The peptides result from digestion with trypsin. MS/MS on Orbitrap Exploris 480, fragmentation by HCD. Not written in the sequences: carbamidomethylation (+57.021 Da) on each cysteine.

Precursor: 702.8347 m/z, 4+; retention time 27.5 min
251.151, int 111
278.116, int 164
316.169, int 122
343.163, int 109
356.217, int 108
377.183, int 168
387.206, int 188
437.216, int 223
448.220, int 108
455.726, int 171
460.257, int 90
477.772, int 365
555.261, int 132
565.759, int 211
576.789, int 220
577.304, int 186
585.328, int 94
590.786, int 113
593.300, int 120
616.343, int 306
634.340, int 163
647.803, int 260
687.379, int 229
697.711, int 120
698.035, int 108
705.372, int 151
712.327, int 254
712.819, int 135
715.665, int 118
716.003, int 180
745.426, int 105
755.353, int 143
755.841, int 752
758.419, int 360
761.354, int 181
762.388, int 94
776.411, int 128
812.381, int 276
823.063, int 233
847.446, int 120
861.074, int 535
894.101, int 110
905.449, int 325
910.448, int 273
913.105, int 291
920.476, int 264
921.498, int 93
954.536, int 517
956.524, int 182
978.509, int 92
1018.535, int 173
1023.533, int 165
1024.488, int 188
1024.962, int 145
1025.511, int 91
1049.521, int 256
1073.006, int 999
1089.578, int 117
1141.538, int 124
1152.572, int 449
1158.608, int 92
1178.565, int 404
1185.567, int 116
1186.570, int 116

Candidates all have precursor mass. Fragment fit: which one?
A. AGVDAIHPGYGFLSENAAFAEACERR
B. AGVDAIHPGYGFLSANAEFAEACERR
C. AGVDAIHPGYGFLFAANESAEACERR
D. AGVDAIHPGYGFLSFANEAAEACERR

Choice A (AGVDAIHPGYGFLSENAAFAEACERR).

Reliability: 99%
Peak identities: [(278.116, "internal GYG"), (343.163, "b(4)"), (437.216, "internal DAIH"), (460.257, "y(3)"), (555.261, "y(9)^2"), (590.786, "y(10)^2"), (593.300, "b(12)^2"), (647.803, "y(11)^2"), (712.327, "y(12)^2"), (715.665, "y(19)^3"), (716.003, "y(19)^3 isotope"), (755.841, "y(13)^2"), (761.354, "y(20)^3"), (812.381, "y(14)^2"), (861.074, "y(23)^3"), (894.101, "y(24)^3"), (913.105, "y(25)^3"), (1024.488, "y(18)^2"), (1073.006, "y(19)^2"), (1141.538, "y(20)^2"), (1185.567, "b(12)"), (1186.570, "b(12) isotope")]